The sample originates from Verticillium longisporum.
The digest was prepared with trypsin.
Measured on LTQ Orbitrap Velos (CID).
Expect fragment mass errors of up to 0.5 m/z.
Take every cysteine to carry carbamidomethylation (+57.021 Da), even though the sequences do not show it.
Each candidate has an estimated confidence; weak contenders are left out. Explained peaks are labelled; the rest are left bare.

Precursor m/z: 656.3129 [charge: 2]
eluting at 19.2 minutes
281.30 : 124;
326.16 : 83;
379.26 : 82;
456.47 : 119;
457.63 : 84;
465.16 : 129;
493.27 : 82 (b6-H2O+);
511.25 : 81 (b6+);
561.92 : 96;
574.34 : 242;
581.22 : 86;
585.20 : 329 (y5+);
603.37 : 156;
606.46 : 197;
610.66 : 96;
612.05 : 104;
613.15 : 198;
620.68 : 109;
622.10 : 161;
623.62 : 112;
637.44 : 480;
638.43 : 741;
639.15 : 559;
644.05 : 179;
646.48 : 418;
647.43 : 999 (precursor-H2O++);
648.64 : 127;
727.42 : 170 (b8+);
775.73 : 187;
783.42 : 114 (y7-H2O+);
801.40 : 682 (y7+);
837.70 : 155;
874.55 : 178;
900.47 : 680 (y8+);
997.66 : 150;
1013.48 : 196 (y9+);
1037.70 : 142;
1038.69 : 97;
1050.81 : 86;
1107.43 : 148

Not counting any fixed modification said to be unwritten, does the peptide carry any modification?
No.

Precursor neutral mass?
That works out to 1310.611 Da: (m/z − 1.00728) × 2.

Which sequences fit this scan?
GPGSLVTDEGHDK
Posterior probability: 0.99

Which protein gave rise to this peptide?
Catalase-peroxidase (katG, A0A8I2ZYR2), residues 722 to 734 (shared; other genes: 3).